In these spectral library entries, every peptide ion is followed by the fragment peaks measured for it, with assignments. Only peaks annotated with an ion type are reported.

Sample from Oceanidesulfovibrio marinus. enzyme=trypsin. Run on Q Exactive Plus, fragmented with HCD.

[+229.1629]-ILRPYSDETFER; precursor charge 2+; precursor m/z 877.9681
1580.81 / 0.114 <b11>
1552.82 / 0.027 <a11>
1451.77 / 0.019 <b10>
1203.66 / 0.064 <b8>
1143.49 / 0.135 <y9>
1074.61 / 0.342 <b7>
1057.59 / 0.024 <b7-NH3>
869.46 / 1.000 <prec-NH3^2>
868.96 / 0.160 <prec-H2O^2>
790.91 / 0.090 <b11^2>
726.39 / 0.027 <b10^2>
706.84 / 0.022 <y11^2>
681.32 / 0.429 <y5>
663.31 / 0.033 <y5-H2O>
652.86 / 0.023 <b9^2>
612.44 / 0.126 <b3>
602.33 / 0.032 <b8^2>
595.41 / 0.041 <b3-NH3>
552.28 / 0.189 <y4>
537.81 / 0.061 <b7^2>
456.34 / 0.033 <b2>
451.23 / 0.021 <y3>
343.25 / 0.099 <b1>
315.26 / 0.035 <a1>
304.16 / 0.028 <y2>
287.13 / 0.036 <y2-NH3>
230.17 / 0.126 <tag ion>
175.12 / 0.619 <y1>
158.09 / 0.026 <y1-NH3>
157.11 / 0.036 <y1-H2O>
120.08 / 0.026 <imm F>
112.09 / 0.048 <imm R-NH3>
Estimated confidence: firm

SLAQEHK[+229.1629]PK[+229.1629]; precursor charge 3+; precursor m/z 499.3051
649.29 / 0.109 <b6-NH3>
648.39 / 0.385 <y7^2>
612.88 / 0.251 <y6^2>
604.36 / 0.116 <y6-NH3^2>
548.85 / 0.311 <y5^2>
512.29 / 0.255 <b7^2>
484.33 / 0.479 <y4^2>
473.33 / 0.932 <y2>
432.60 / 0.184 <y7^3>
415.80 / 0.266 <y3^2>
376.27 / 0.212 <y1>
230.17 / 1.000 <tag ion>
201.12 / 0.389 <b2>
173.13 / 0.711 <a2>
110.07 / 0.288 <imm H>
Estimated confidence: firm

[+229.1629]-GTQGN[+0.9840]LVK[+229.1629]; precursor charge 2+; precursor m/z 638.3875
989.58 / 0.070 <y7>
900.50 / 0.208 <b7>
888.54 / 0.065 <y6>
801.43 / 0.171 <b6>
760.48 / 0.147 <y5>
688.34 / 0.658 <b5>
629.88 / 0.362 <prec-NH3^2>
629.38 / 0.343 <prec-H2O^2>
588.43 / 0.639 <y3>
573.32 / 0.050 <b4>
516.30 / 0.132 <b3>
475.34 / 0.146 <y2>
388.24 / 0.124 <b2>
376.27 / 1.000 <y1>
287.19 / 0.166 <b1>
230.17 / 0.946 <tag ion>
101.07 / 0.087 <imm Q>
Estimated confidence: firm